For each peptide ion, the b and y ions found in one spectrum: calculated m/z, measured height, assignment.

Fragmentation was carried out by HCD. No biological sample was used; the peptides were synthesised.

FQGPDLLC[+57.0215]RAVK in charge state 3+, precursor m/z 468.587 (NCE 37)
147.113 446 y1
246.181 107 y2
276.134 279 b2
317.179 22 y5++
317.218 71 y3
333.156 51 b3
373.721 99 y6++
430.208 51 b4
473.319 146 y4
487.776 77 y8++
536.303 213 y9++
545.235 15 b5
564.813 297 y10++
629.324 13 b11++
633.350 941 y5
658.320 48 b6
746.434 999 y6
859.518 449 y7
974.545 450 y8
1071.598 79 y9
1128.619 31 y10

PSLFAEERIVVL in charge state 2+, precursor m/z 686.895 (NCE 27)
132.102 59 y1
185.092 323 b2
231.170 321 y2
298.176 355 b3
330.239 21 y3
443.323 7 y4
445.245 137 b4
465.738 212 b8++
516.282 67 b5
522.280 664 b9++
571.814 999 b10++
594.853 15 y10++
599.424 48 y5
621.348 616 b11++
645.324 39 b6
728.466 121 y6
774.367 11 b7
857.509 198 y7
928.546 395 y8
930.468 35 b8
1043.552 131 b9
1075.615 375 y9
1142.620 272 b10
1188.699 185 y10
1241.689 40 b11
1275.731 163 y11

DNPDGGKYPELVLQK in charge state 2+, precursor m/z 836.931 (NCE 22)
147.113 69 y1
230.077 102 b2
275.171 154 y2
327.130 18 b3
388.255 189 y3
442.157 66 b4
487.324 54 y4
499.178 19 b5
556.200 56 b6
593.772 35 b11++
600.408 63 y5
616.356 163 y11++
643.307 81 b12++
684.295 43 b7
699.849 54 b13++
722.396 999 y13++
763.878 37 b14++
779.417 719 y14++
826.503 305 y7
847.358 179 b8
989.567 223 y8
1073.453 45 b10
1117.662 22 y9
1174.683 40 y10
1186.537 59 b11
1231.704 112 y11
1285.606 132 b12
1346.731 29 y12
1398.690 135 b13
1443.784 27 y13
1526.749 40 b14

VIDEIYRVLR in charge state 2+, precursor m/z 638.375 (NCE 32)
175.119 497 y1
213.160 171 b2
288.203 51 y2
328.187 94 b3
353.722 11 y5++
387.271 66 y3
410.264 217 y6++
445.243 7 b7++
457.229 120 b4
474.785 999 y7++
532.298 146 y8++
543.373 20 y4
570.313 29 b5
588.840 118 y9++
706.436 51 y5
733.377 11 b6
819.520 11 y6
889.478 71 b7
948.562 21 y7
988.546 84 b8
1063.589 99 y8
1101.630 268 b9

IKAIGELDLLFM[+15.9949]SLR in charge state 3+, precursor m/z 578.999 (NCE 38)
175.119 331 y1
242.186 76 b2
288.203 51 y2
313.223 83 b3
335.173 202 y5++
375.235 303 y3
420.745 55 b8++
426.307 64 b4
522.270 485 y4
612.372 150 b6
669.339 999 y5
725.456 109 b7
782.423 290 y6
840.483 667 b8
895.507 72 y7
953.567 283 b9
1010.534 76 y8
1066.651 69 b10

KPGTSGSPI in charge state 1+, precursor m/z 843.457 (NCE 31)
226.155 103 b2
229.155 372 y2
283.176 63 b3
384.224 101 b4
471.256 118 b5
528.278 145 b6
615.310 999 b7
715.362 657 y8